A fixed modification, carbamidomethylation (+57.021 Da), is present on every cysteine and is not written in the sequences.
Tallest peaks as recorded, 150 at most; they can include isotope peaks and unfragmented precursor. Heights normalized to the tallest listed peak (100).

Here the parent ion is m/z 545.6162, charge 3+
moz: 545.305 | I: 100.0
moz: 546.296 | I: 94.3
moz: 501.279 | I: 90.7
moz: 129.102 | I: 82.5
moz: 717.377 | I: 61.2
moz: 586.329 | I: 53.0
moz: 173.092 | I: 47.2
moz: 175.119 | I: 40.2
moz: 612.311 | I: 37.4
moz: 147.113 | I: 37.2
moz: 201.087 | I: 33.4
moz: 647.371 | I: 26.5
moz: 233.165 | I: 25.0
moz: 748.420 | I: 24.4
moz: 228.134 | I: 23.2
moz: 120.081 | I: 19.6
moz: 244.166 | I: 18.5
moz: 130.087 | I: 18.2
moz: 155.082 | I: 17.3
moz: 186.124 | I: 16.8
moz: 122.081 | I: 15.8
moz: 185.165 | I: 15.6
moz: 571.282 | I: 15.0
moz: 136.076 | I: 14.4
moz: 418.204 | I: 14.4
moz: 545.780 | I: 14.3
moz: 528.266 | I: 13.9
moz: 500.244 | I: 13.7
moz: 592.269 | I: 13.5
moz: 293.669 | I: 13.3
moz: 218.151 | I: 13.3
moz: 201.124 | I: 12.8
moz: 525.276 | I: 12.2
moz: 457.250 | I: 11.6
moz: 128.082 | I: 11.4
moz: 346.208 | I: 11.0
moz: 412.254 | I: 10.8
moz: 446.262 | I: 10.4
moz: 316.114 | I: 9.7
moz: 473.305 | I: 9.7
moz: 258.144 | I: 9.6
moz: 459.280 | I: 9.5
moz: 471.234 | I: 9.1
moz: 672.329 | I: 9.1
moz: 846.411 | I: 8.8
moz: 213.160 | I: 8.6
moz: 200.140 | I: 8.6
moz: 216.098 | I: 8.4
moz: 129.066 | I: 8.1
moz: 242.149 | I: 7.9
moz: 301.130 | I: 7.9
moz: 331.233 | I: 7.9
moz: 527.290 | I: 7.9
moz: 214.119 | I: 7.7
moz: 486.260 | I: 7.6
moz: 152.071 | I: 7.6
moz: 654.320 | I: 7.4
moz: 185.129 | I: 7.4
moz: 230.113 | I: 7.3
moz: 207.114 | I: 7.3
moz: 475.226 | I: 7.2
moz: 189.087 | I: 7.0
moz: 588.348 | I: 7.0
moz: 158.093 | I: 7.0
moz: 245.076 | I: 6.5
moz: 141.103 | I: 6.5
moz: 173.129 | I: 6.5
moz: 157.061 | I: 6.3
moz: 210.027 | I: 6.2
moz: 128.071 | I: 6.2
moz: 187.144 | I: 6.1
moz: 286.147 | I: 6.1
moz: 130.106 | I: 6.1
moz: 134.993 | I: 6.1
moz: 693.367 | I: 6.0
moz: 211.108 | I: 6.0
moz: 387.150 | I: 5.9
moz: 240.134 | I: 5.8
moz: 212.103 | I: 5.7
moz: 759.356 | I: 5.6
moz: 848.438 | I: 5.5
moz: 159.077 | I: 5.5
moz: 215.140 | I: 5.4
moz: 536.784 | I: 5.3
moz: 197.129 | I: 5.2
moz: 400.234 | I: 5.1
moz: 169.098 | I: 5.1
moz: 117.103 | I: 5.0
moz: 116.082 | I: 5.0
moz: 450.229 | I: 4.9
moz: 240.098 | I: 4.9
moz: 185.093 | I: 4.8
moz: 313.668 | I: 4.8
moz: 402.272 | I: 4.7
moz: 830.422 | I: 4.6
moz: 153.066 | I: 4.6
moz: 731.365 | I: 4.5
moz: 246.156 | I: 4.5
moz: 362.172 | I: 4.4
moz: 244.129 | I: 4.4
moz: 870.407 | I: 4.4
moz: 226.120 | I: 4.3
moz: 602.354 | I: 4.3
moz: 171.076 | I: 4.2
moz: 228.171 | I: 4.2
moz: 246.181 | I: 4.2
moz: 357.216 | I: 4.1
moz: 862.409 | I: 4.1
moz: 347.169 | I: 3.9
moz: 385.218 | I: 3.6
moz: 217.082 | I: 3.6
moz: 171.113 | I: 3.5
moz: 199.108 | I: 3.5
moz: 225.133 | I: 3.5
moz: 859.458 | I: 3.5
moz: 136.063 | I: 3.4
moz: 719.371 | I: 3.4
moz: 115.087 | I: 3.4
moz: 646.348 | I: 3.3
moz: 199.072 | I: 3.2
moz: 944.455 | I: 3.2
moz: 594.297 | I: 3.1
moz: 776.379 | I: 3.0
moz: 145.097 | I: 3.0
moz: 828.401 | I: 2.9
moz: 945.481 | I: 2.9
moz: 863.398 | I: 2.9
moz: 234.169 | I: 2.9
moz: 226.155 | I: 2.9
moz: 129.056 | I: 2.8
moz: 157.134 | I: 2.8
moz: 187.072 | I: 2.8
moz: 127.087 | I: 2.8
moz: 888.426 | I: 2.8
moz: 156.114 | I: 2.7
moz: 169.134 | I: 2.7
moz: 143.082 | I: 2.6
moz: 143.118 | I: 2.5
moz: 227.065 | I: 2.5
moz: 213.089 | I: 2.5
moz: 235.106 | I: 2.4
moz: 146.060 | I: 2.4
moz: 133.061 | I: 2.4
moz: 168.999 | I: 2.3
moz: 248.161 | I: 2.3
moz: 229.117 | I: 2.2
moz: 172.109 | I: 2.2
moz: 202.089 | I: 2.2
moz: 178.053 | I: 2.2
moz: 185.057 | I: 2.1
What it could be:
1. KQQDATSQTTSLAQK	strong, 90%
PTMs: none; Chemical formula: C66H115N21O27; Mass error: -0.2 ppm; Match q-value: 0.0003; Protein: ER membrane protein complex subunit 4 (EMC4, P53073); Location: 48-62; Species: Saccharomyces cerevisiae; Residues whose order the peaks leave open: K1-Q3, T10-L12, A13-Q14
Matched peaks: 129.10 = y1-H2O, 130.09 = y1-NH3, 130.11 = y1-H2O isotope, 147.11 = y1, 240.13 = b2-NH3, 258.14 = y2-NH3, 286.15 = b5++, 346.21 = y3, 385.22 = b3, 500.24 = b4, 571.28 = b5, 647.37 = y6, 654.32 = b6-H2O, 672.33 = b6, 731.37 = a7, 748.42 = y7, 759.36 = b7, 859.46 = y8-NH3, 870.41 = b8-NH3, 945.48 = y9-H2O

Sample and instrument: Species listed for the study: Chlamydomonas reinhardtii and Saccharomyces cerevisiae. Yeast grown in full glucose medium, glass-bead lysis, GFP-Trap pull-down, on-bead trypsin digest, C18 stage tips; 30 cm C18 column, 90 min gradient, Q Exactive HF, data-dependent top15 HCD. Conditions of this sample: material: cell lysate; medium: full medium with 2% glucose; extract: GFP-Trap co-immunoprecipitation, on-bead tryptic digest. Cleavage enzyme: trypsin. MS used: Q Exactive HF. Processing: isotope clusters collapsed and converted to charge 1; other peaks left as measured.